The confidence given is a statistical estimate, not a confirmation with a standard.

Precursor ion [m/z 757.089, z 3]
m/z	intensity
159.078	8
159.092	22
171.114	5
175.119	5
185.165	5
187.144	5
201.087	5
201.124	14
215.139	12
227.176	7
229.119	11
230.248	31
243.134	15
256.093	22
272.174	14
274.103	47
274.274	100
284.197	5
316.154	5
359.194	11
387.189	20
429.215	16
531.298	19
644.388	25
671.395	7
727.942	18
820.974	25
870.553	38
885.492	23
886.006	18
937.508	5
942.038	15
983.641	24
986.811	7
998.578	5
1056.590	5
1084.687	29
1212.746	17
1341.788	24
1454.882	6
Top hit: ASDLLEWIEQTIIILNNRK
Assignment confidence: near certain, 99%
Mods: none | Chemical formula: C102H169N27O31 | Calculated mass: 2268.2478 Da | Protein: Spectrin beta chain, non-erythrocytic 1 (SPTBN1, Q01082) | Taxon: Homo sapiens
Assignments:
531.298: y4
644.388: y5
870.553: y7
983.641: y8
1084.687: y9
1212.746: y10
1341.788: y11
671.395: y11++
1454.882: y12
727.942: y12++
820.974: y13++
885.492: y14++
942.038: y15++
998.578: y16++
159.078: b2
274.103: b3
387.189: b4
256.093: b3-H2O
359.194: a4
187.144: internal TI-CO
201.124: internal DL-CO
215.139: internal TI
227.176: internal LL
229.119: internal DL
243.134: internal LE
316.154: internal SDL
429.215: internal LEW
159.092: imm W

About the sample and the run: Sample organism: Homo sapiens. Conditions of this sample: material: lung tissue; clinical group: adjacent non-malignant lung tissue; method: nanoLC-MS/MS, Q Exactive Plus, data-dependent, label-free. Fragmentation method: HCD.